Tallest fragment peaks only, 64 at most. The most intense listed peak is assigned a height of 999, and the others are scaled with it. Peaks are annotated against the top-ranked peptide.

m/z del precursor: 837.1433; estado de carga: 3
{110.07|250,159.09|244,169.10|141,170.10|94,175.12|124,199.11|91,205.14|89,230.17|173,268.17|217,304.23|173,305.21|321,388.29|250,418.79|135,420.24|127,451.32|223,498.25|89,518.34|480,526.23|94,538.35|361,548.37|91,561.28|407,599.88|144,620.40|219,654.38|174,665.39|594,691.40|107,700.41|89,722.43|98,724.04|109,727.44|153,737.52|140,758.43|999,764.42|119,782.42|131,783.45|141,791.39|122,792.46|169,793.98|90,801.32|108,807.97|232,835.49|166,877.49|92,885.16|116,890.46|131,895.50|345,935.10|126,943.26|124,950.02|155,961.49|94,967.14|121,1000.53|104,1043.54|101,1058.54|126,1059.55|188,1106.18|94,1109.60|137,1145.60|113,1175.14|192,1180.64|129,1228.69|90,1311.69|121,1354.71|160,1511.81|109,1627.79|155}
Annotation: 305.21 -> tag ion, 418.79 -> b2(2+), 451.32 -> y1, 518.34 -> b4(2+), 538.35 -> y2, 599.88 -> b5(2+), 665.39 -> b6(2+), 737.52 -> b1, 758.43 -> b8(2+), 764.42 -> y4-H2O, 782.42 -> y4, 807.97 -> b9(2+), 877.49 -> y5-H2O, 895.50 -> y5, 1109.60 -> y7, 1180.64 -> y8, 1311.69 -> y9
Peptide: (tmtpro)-K(tmtpro)VAQYMADVLEDSK(tmtpro)
Conf.: 0.99
Could also be: nothing close
Mods: a TMTpro tag on the N-terminus, a TMTpro tag on K1 and a TMTpro tag on K14 | Formula: C93[13C]21H188N20[15N]6O33S | Monoisotopic mass: 2508.4079 Da | Intensity explained: 41% | Taxon: Homo sapiens | Residues the ladder does not order: A3-Q4, E11-D12

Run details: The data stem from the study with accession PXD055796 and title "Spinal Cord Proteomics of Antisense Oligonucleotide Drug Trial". The sample was taken from Homo sapiens. Urea lysis, LysC/trypsin digestion, HLB desalting, TMT labelling with a pooled internal standard per batch, high-pH reversed-phase offline fractionation, nano C18 180-min gradient, data-dependent HCD MS/MS on Orbitrap Astral. Enzyme: trypsin. Instrument and fragmentation method: Orbitrap Astral, HCD.